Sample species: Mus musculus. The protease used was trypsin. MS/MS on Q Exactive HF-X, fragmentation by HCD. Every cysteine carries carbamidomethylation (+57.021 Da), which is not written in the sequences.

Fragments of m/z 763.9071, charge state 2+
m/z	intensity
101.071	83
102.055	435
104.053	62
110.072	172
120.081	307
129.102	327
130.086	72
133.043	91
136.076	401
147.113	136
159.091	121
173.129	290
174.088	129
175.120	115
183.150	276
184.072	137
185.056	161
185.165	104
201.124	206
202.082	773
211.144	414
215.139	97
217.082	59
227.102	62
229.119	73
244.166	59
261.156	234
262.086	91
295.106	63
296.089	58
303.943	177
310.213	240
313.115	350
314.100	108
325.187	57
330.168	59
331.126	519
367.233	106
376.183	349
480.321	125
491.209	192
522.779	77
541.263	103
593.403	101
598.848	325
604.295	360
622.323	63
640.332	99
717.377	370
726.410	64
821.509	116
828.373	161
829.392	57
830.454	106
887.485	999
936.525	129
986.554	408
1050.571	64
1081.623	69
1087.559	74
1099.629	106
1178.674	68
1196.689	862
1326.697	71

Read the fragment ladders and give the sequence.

Neutral precursor mass: 1525.800 Da, from m/z 763.9071 at charge 2+.

Beginning at water plus a proton (19.018), read the y ions from the C-terminus:
y1 147.113: +128.095 = K
y? 261.156: +114.043 = a mass that would fit N, or G + G
y? 376.183: +115.027 = a mass that would fit D
y? 491.209: +115.026 = D
y? 604.295: +113.086 = L/I
y? 717.377: +113.082 = L/I
y? 887.485: +170.108 = possibly A + V, or G + L/I
y? 986.554: +99.069 = V
y? 1099.629: +113.075 = L/I
y? 1196.689: +97.060 = P
From the end of the y ladder to the whole peptide (MH+): 330.12 = a gap, left open

Reading the b ions from the N-terminus, with a proton (1.007) as the start:
b2 202.082: +201.075 = possibly N + S
b3 331.126: +129.044 = E
b5 541.263: +210.137 = possibly L/I + P
b6 640.332: +99.069 = V

Combined: (201.075 Da)EPLV(170.108 Da)LLD(115.027 Da)(114.043 Da)K. These steps give only the mass of each gap. I and L are not distinguished.

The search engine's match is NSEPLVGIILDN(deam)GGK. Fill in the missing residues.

The gap of 201.075 is NS, calculated 201.075.
The gap of 170.108 is GI, calculated 170.106.
The gap of 115.027 is N(deam), calculated 115.027.
The gap of 114.043 is GG, calculated 114.043.
Whole peptide: calculated 1525.799 Da, measured 1525.800.

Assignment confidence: 99%
Labelled peaks:
* 102.055 = imm. E
* 129.102 = y1-H2O
* 130.086 = y1-NH3
* 147.113 = y1
* 174.088 = a2
* 183.150 = internal-PL-CO
* 184.072 = b2-H2O
* 185.056 = b2-NH3
* 201.124 = internal-LD-CO
* 202.082 = b2
* 211.144 = internal-PL
* 217.082 = internal-SE
* 227.102 = internal-EP
* 229.119 = internal-LD
* 261.156 = y3
* 310.213 = internal-PLV
* 313.115 = b3-H2O
* 314.100 = b3-NH3
* 331.126 = b3
* 367.233 = internal-PLVG
* 376.183 = y4
* 480.321 = internal-PLVGI
* 491.209 = y5
* 541.263 = b5
* 593.403 = internal-PLVGII
* 598.848 = y12 2+
* 604.295 = y6
* 622.323 = b6-H2O
* 640.332 = b6
* 717.377 = y7
* 887.485 = y9
* 986.554 = y10
* 1081.623 = y11-H2O
* 1099.629 = y11
* 1178.674 = y12-H2O
* 1196.689 = y12